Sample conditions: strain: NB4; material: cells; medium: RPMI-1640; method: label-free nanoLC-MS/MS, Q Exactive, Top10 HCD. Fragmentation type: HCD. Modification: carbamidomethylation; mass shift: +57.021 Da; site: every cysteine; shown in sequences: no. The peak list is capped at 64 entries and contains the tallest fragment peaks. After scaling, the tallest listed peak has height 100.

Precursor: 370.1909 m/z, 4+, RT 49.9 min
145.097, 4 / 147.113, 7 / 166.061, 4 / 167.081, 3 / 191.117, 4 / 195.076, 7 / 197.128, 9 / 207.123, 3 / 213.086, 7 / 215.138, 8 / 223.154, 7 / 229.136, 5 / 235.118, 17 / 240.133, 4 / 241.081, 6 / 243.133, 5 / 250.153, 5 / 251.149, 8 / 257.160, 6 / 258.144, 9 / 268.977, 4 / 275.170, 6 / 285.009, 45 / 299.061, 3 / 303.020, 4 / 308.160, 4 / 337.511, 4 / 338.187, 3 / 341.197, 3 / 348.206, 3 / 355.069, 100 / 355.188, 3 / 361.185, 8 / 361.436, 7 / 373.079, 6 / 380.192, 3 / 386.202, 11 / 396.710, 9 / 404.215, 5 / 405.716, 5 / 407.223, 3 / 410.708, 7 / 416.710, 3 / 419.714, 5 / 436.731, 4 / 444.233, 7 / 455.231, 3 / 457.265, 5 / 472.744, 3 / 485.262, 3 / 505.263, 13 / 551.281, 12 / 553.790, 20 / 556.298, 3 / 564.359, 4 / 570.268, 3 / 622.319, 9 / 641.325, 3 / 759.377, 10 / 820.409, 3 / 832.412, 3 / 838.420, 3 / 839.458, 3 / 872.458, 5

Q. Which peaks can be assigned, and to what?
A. 553.790 -> y9^2, 505.263 -> y8^2, 551.281 -> y4, 386.202 -> y3-H2O, 759.377 -> y6, 622.319 -> y5, 258.144 -> y2-NH3, 147.113 -> y1, 275.170 -> y2, 241.081 -> b2-H2O, 257.160 -> y2-H2O, 872.458 -> y7, 404.215 -> y3, 419.714 -> b7-H2O^2, 436.731 -> y7^2, 556.298 -> PHIHA internal, 380.192 -> y6^2, 407.223 -> y10^3, 455.231 -> b8-H2O^2, 485.262 -> PHIH internal, 838.420 -> b7-H2O

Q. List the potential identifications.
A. {"EELPHIHAFEQK": "99%"}

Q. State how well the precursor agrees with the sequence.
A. -1.1 ppm, based on a calculated m/z of 370.1913.

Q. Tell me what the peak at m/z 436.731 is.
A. At m/z 436.731: y7^2, corresponding to the last 7 residues (IHAFEQK), charge 2+.